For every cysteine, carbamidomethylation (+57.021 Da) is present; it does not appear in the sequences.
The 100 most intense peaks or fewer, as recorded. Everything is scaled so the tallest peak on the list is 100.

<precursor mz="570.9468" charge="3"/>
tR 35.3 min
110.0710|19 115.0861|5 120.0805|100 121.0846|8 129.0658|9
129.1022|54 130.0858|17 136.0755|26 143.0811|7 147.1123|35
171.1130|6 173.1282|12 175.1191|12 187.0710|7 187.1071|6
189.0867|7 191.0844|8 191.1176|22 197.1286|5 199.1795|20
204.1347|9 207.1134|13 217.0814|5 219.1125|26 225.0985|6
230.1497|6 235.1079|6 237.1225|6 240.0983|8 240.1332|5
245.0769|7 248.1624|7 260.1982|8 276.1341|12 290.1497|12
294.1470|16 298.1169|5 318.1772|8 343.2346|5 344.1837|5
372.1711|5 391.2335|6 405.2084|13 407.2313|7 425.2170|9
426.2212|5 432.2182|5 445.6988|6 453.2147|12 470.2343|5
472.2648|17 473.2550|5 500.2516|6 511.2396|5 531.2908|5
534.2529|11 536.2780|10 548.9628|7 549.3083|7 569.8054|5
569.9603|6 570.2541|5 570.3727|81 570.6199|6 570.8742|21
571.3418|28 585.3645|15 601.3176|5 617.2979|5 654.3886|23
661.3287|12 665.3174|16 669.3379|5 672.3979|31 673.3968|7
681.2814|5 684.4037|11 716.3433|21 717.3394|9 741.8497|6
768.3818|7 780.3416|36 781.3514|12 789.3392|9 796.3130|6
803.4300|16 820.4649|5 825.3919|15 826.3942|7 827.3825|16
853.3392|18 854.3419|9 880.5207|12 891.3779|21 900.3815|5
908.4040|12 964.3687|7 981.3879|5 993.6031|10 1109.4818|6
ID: KLTELSMQDEELM[+15.9949]K
ID confidence: confident
Mods: oxidation on M13
Theoretical neutral mass: 1709.8216 Da
Precursor error: -1.8 ppm
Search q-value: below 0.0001
Protein match: Mitochondrial import inner membrane translocase subunit Tim10 (TIMM10, P62072)
What each peak is: y1-H2O at 129.1022; y6 at 780.3416; y1 at 147.1123; b6 at 672.3979; b6-H2O at 654.3886; y6-CH4SO at 716.3433; y7-NH3 at 891.3779; y1-NH3 at 130.0858; y5 at 665.3174; y2 at 294.1470; b7 at 803.4300; b5 at 585.3645; y6+i at 781.3514; y7 at 908.4040; y4 at 536.2780; b6+i at 673.3968; y3 at 407.2313; y7-H2O²⁺ at 445.6988; y2-CH4SO at 230.1497; LTE internal at 344.1837; y5-CH4SO at 601.3176; b3 at 343.2346
Probable co-eluting peptide: FAAYFQQGDM[+15.9949]ESNGK, 3+, precursor 570.25. Ions: y2 at 204.1347; b2 at 219.1125; b3 at 290.1497; y3 at 318.1772; y4 at 405.2084; b4 at 453.2147; y5 at 534.2529; y7 at 796.3130; y8 at 853.3392; y9 at 981.3879

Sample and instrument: Species in the dataset: Homo sapiens and Mus musculus. Peptides were generated by digestion with trypsin. Method used for fragmentation: HCD.